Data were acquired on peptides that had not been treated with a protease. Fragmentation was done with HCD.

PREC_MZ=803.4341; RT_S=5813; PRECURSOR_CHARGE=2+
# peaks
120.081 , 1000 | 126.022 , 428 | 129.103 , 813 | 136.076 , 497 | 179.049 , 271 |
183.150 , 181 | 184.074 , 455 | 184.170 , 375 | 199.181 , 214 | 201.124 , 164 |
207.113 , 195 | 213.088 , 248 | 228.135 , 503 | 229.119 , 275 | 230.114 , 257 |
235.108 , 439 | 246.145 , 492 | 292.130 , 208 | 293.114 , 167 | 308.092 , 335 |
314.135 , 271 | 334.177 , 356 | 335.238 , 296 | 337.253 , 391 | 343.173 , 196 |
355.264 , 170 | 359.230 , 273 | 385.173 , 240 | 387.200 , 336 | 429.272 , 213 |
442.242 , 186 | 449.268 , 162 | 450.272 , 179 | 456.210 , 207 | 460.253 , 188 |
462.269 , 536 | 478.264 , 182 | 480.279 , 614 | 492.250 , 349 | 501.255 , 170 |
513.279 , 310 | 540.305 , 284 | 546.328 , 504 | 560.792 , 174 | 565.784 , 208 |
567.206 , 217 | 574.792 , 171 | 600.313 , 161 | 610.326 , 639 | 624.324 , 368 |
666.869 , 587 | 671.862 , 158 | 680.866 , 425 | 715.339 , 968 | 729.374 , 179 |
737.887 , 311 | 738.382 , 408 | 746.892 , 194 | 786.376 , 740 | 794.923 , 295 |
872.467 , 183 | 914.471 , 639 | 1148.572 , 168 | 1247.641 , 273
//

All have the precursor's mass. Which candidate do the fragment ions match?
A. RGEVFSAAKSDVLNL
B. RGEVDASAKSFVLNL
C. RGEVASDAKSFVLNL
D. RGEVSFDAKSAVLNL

C (RGEVASDAKSFVLNL). Compare the matched b and y ions: 10 for A, 14 for B, 16 for C and 10 for D.

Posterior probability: 99%
Assignments: imm F = 120.081; y2-H2O = 228.135; y2-NH3 = 229.119; y2 = 246.145; internal SFV = 334.177; b3 = 343.173; y3 = 359.230; b4 = 442.242; internal KSFV = 462.269; b10-H2O^2 = 492.250; b10^2 = 501.255; b5 = 513.279; b11-H2O^2 = 565.784; b11^2 = 574.792; b6 = 600.313; b12^2 = 624.324; b13-H2O^2 = 671.862; b13^2 = 680.866; b7 = 715.339; b14-NH3^2 = 729.374; b14^2 = 737.887; b14^2+i = 738.382; b8 = 786.376; p-NH3^2 = 794.923; b9 = 914.471; b11 = 1148.572; b12 = 1247.641